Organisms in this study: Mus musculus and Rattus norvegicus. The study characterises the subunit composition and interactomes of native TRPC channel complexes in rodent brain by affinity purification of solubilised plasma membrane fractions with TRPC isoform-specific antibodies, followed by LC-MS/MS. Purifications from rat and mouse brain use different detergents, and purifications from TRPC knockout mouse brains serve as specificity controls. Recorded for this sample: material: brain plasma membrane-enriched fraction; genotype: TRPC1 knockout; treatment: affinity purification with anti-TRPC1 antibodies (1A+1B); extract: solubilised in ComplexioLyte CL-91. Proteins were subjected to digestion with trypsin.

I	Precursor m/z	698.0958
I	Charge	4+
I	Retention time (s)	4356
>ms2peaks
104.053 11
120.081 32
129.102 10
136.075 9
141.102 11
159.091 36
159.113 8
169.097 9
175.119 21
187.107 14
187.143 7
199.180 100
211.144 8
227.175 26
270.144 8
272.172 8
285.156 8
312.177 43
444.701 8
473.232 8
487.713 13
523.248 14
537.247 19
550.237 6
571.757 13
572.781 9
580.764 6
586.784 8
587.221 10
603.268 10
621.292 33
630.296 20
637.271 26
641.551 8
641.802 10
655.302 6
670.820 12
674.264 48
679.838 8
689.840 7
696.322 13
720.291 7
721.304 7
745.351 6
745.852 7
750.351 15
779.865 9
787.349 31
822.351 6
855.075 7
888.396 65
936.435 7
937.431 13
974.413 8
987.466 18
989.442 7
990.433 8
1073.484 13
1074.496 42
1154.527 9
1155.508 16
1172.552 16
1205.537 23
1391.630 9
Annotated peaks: 175.119: y1+; 312.177: y2+; 674.264: y5+; 787.349: y6+; 888.396: y7+; 444.701: y7++; 987.466: y8+; 1074.496: y9+; 1205.537: y10+; 603.268: y10++; 1391.630: y12+; 696.322: y12++; 745.852: y13++; 641.551: y23++++; 227.175: b2+; 199.180: a2+; 141.102: internal PA-CO; 159.113: internal VS-CO; 169.097: internal PA; 187.107: internal VS; 211.144: internal IP; 655.302: internal PADNEK; 104.053: imm. M; 120.081: imm. F; 641.802: y23++++ M+1
Sequences that fit:
* LIPADNEKGFDVVSVMSVTLSC(+57.02)DHR (confident)
Modifications: carbamidomethylation on C22 | Chemical formula: C119H193N33O40S2 | Calculated mass: 2788.3524 Da | Share of listed intensity explained: 56% | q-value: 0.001 | Species: Mus musculus | Order not fixed by the main ion series: P3-V12, S14-V15, S21-D23
Likely also present: RGDDFETVSFWLSNTC(+57.02)R (3+, m/z 697.32): 550.237: y4+; 637.271: y5+; 720.291: b6+; 750.351: y6+; 936.435: y7+